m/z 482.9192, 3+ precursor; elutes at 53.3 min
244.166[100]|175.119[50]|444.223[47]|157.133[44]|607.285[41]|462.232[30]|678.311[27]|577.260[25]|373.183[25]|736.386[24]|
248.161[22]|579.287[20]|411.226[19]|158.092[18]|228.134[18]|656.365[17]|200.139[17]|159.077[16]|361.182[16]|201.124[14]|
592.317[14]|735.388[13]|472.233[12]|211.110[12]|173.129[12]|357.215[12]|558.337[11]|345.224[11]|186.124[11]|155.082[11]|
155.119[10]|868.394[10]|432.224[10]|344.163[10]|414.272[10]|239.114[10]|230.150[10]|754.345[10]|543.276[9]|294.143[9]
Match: AIDKDLLTDTADR
Match probability: 99%
Backbone bonds with an ion: 7 of 12; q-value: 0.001; From protein: Enoyl-CoA hydratase/carnithine racemase (Rmet_0113, Q1LS77); Taxon: Cupriavidus metallidurans
Fragment annotation:
175.119 → y1
444.223 → y4-H2O
157.133 → a2
462.232 → y4
678.311 → y6
577.260 → y5
411.226 → b4-NH3
158.092 → y1-NH3
656.365 → b6
361.182 → y3
357.215 → internal-IDK
344.163 → y3-NH3
543.276 → b5

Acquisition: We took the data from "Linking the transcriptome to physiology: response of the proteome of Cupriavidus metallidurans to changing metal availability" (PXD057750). Organism of origin: Cupriavidus metallidurans CH34. Sample conditions: medium: Tris-buffered mineral salt medium with sodium gluconate. Digested with trypsin. Spectra were acquired by HCD fragmentation; the instrument was Orbitrap Exploris 480.